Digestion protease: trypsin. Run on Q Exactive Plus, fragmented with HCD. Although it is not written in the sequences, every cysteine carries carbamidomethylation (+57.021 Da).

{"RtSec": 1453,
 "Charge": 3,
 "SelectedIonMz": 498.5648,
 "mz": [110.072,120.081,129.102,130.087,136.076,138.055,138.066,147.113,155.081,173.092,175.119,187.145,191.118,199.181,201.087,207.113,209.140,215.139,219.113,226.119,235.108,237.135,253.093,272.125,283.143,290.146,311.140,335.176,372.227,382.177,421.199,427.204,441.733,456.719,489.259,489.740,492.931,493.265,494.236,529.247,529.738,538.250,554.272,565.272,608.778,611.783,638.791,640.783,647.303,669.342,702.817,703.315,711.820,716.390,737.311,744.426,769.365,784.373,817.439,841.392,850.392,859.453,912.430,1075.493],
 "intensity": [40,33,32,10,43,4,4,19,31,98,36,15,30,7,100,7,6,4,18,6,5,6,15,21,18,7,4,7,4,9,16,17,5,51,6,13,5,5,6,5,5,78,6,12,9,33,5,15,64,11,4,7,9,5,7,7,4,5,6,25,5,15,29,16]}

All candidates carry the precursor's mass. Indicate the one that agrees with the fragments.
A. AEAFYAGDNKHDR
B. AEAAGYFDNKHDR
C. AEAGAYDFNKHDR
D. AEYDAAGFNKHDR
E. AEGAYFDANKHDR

A
Match counts for b and y ions: 17 for A, 11 for B, 10 for C, 8 for D and 8 for E.

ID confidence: firm
Interpreted peaks: 110.072 (Imm-H); 120.081 (Imm-F); 136.076 (Imm-Y); 173.092 (a2); 175.119 (y1); 191.118 (int AF-CO); 201.087 (b2); 207.113 (int YA-CO); 219.113 (int AF); 235.108 (int YA); 253.093 (int HD); 272.125 (b3); 283.143 (int FY-CO); 290.146 (y2); 311.140 (int FY); 335.176 (y5++); 382.177 (int AFY); 421.199 (y7++); 427.204 (y3); 456.719 (y8++); 529.247 (y9-H2O++); 529.738 (y9-NH3++); 538.250 (y9++); 611.783 (y10++); 638.791 (y11-NH3++); 647.303 (y11++); 669.342 (y5); 702.817 (y12-H2O++); 703.315 (y12-NH3++); 711.820 (y12++); 784.373 (y6); 841.392 (y7); 912.430 (y8); 1075.493 (y9)
Likely co-fragmented peptide: HVQEALTDKTPQK/3 at m/z 498.94, with 147.113 (y1); 237.135 (b2); 372.227 (y3); 494.236 (b4); 565.272 (b5); 716.390 (y6); 817.439 (y7)